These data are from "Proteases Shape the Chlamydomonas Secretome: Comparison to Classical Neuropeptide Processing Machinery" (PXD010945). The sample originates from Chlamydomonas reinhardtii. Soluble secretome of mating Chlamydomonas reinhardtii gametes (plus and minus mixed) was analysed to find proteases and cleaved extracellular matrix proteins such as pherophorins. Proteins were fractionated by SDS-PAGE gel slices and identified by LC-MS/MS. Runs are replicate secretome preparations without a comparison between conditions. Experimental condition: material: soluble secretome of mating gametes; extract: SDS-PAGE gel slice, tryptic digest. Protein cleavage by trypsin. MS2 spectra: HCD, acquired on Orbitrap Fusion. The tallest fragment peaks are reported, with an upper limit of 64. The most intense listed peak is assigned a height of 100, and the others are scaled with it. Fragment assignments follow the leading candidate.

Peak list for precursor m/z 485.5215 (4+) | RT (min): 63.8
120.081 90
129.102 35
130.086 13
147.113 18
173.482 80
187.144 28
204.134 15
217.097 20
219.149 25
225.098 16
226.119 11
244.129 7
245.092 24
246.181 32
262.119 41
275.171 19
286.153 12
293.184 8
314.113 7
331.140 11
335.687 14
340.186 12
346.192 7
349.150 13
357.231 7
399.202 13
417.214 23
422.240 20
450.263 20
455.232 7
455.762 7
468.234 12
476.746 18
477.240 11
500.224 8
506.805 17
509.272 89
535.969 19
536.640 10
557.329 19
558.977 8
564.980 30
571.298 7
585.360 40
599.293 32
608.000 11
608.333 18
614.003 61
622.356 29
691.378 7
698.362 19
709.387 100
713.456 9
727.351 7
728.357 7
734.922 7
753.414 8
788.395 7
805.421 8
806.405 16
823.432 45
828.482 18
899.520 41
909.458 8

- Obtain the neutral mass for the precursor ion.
  By the relation M = (m/z − 1.00728) × 4, M is 1938.057 Da.

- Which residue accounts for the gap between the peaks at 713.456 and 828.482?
  Peak-to-peak difference 115.026; matches aspartate (D), residue mass 115.027.

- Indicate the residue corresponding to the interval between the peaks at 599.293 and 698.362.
  The residue mass of valine (V) is 99.068, which matches the gap of 99.069.

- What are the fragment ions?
  120.08 → imm(F)
129.10 → y1-18
130.09 → y1-17
147.11 → y1
219.15 → a2
246.18 → y2
293.18 → y5^2+
340.19 → PIE internal
357.23 → y6^2+
450.26 → y8^2+
455.23 → b9-18^2+
506.81 → y9^2+
535.97 → y15^3+
557.33 → y10^2+
564.98 → y16^3+
571.30 → a6
585.36 → y5
599.29 → b6
614.00 → y17^3+
698.36 → b7
713.46 → y6
734.92 → y14^2+
828.48 → y7
899.52 → y8
909.46 → b9-18

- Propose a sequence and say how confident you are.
  1) VFSHGAVQTIADKPIEVK (99%)
Likely also present: FNSISFAGK, charge 2, m/z 485.75; its peaks: y2 204.13, b2 262.12, y3 275.17, b3 349.15, y4 422.24, y5 509.27, y6 622.36, y7 709.39, y8 823.43